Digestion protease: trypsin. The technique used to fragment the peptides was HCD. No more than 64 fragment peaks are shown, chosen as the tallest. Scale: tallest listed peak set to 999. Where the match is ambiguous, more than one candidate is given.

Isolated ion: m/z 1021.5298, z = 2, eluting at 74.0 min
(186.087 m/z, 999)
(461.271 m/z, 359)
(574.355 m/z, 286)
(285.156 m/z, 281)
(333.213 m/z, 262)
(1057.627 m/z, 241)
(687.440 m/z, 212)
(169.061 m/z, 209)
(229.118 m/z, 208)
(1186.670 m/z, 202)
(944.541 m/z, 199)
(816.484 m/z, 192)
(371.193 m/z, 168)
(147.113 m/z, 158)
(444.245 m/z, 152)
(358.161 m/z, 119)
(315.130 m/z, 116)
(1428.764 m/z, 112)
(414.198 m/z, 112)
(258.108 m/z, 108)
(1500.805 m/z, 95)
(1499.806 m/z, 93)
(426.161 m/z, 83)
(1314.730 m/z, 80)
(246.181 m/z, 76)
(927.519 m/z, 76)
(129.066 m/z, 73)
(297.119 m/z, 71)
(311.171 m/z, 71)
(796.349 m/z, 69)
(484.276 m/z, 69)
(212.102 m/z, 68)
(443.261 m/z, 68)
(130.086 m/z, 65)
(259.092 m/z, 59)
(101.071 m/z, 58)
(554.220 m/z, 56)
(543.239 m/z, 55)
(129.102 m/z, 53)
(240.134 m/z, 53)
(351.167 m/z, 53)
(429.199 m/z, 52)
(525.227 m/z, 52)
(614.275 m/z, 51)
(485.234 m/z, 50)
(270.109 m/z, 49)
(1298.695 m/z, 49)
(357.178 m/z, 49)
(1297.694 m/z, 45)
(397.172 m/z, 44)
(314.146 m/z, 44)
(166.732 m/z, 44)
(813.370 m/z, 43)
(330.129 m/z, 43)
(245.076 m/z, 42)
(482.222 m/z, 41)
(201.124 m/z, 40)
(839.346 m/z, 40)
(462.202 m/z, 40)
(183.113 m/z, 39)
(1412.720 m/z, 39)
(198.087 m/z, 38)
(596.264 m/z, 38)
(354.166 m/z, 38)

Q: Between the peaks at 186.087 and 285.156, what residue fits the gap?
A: Gap of 99.069 observed, consistent with residue mass 99.068 for valine (V).

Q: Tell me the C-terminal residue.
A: K, lysine.

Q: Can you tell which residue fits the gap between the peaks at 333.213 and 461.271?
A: Here the gap is 128.058, a match for glutamine (Q) with its residue mass of 128.059.

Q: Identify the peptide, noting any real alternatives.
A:
- GQVEQ(deam)ANQELQELIQSVK	99%

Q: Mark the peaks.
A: imm. Q at 101.071; y(1)-H2O+ at 129.102; y(1)-NH3+ at 130.086; y(1)+ at 147.113; b(2)-NH3+ at 169.061; b(2)+ at 186.087; VE-CO internal at 201.124; VE internal at 229.118; y(2)+ at 246.181; QE internal at 258.108; EQ(deam) internal at 259.092; b(3)+ at 285.156; ANQ internal at 314.146; Q(deam)AN internal at 315.130; EQ(deam)A internal at 330.129; y(3)+ at 333.213; QVE internal at 357.178; VEQ(deam) internal at 358.161; QEL internal at 371.193; b(4)-NH3+ at 397.172; b(4)+ at 414.198; VEQ(deam)A internal at 429.199; y(4)-H2O+ at 443.261; y(4)-NH3+ at 444.245; y(4)+ at 461.271; LQEL internal at 484.276; NQEL internal at 485.234; b(5)-H2O+ at 525.227; b(5)+ at 543.239; y(5)+ at 574.355; b(6)-H2O+ at 596.264; b(6)+ at 614.275; y(6)+ at 687.440; y(7)+ at 816.484; b(8)-NH3+ at 839.346; y(8)-NH3+ at 927.519; y(8)+ at 944.541; y(9)+ at 1057.627; y(10)+ at 1186.670; y(11)-NH3+ at 1297.694; y(11)-NH3+ isotope at 1298.695; y(11)+ at 1314.730; y(12)+ at 1428.764; y(13)+ at 1499.806; y(13)+ isotope at 1500.805

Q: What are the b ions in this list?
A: b2, b3, b4, b5 and b6.

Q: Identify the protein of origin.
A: Laminin subunit beta-2 (LAMB2, P55268), residues 1503 to 1520.

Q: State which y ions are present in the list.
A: y1, y2, y3, y4, y5, y6, y7, y8, y9, y10, y11, y12 and y13.

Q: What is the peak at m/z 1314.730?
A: m/z 1314.730 is assigned as y(11)+, that is, the last 11 residues (QELQELIQSVK), charge 1+.